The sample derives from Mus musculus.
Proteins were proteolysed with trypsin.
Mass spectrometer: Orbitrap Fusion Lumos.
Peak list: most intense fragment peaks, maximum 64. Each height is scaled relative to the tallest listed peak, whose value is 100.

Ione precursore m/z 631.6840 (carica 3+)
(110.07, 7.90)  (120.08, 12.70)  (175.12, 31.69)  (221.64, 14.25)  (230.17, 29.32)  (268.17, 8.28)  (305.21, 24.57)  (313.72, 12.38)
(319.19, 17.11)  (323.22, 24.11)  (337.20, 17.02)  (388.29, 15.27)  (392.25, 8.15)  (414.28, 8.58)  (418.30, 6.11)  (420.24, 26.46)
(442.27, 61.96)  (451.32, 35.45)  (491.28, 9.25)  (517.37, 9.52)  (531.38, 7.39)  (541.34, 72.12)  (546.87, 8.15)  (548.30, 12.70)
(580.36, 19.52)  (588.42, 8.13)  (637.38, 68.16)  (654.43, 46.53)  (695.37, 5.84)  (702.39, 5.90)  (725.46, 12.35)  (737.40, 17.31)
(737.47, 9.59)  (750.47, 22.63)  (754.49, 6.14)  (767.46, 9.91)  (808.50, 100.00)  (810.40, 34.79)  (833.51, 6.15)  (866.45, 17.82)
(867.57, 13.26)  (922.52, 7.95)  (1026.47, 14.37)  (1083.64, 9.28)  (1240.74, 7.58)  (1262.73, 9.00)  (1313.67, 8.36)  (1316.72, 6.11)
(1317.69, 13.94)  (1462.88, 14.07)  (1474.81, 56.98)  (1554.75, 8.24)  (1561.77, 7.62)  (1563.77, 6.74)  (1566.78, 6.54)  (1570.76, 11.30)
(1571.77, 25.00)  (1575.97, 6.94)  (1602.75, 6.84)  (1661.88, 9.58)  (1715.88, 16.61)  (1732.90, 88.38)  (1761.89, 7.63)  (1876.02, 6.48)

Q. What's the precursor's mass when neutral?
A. 1892.030 Da, found by subtracting 1.00728 from the m/z and multiplying the difference by 3.

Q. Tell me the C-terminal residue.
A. Arginine, i.e. R.

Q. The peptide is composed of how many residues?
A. Its length is 11 residues.

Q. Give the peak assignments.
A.
y1 +R 175.12
y3 +FK[TMTpro] 754.49
y4 +I 867.57
y6 +SE 1083.64
y10 2+ 737.40
b1 +[TMTpro]-D 420.24
b2 +A 491.28
b3 +G 548.30
b4 +F 695.37
b5 +D 810.40
b7 +SE 1026.47
y3-NH3 737.47
a1 392.25
imm F 120.08
intact tag 305.21

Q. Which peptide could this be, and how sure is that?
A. [TMTpro]-DAGFDSEIFK[TMTpro]R
Reliability: 99%

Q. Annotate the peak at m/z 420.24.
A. That's b1 at m/z 420.24, in other words the first residue (D), charge 1+.